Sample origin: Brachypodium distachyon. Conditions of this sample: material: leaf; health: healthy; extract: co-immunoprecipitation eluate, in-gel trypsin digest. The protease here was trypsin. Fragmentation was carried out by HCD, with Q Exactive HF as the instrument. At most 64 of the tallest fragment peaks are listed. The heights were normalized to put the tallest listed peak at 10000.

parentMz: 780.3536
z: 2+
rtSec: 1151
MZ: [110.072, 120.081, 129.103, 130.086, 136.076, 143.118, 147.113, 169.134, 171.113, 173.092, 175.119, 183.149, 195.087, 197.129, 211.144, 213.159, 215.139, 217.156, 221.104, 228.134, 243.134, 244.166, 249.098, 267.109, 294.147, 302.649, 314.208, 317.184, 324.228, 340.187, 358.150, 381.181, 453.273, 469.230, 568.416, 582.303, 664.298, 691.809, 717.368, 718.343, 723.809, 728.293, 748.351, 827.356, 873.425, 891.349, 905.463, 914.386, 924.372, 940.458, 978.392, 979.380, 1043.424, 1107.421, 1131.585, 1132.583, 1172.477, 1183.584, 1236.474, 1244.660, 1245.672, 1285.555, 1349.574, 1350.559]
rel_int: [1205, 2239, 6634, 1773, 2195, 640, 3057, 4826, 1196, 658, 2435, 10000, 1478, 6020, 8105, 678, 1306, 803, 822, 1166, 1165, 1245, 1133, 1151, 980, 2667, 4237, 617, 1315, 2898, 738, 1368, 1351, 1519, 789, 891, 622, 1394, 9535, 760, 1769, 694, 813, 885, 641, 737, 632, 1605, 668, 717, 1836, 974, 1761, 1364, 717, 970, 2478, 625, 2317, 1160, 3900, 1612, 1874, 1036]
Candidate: LPLEESYW[Dioxidation]ESM[Oxidation]K (strong)
Mass error: +4.2 ppm | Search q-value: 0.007 | Precursor neutral mass: 1558.693 Da
Annotated peaks: 147.113 [y1] | 294.147 [y2] | 381.181 [y3] | 728.293 [y5] | 891.349 [y6] | 978.392 [y7] | 1107.421 [y8] | 1236.474 [y9] | 723.809 [y11(2+)] | 211.144 [b2] | 324.228 [b3] | 453.273 [b4] | 129.103 [y1-H2O] | 130.086 [y1-NH3] | 317.184 [y3-CH4SO] | 664.298 [y5-CH4SO] | 827.356 [y6-CH4SO] | 914.386 [y7-CH4SO] | 1172.477 [y9-CH4SO] | 1285.555 [y10-CH4SO] | 691.809 [y11-CH4SO(2+)] | 183.149 [a2] | 748.351 [parent-CH4SO(2+)] | 340.187 [int(PLE)] | 469.230 [int(PLEE)] | 136.076 [Y immonium]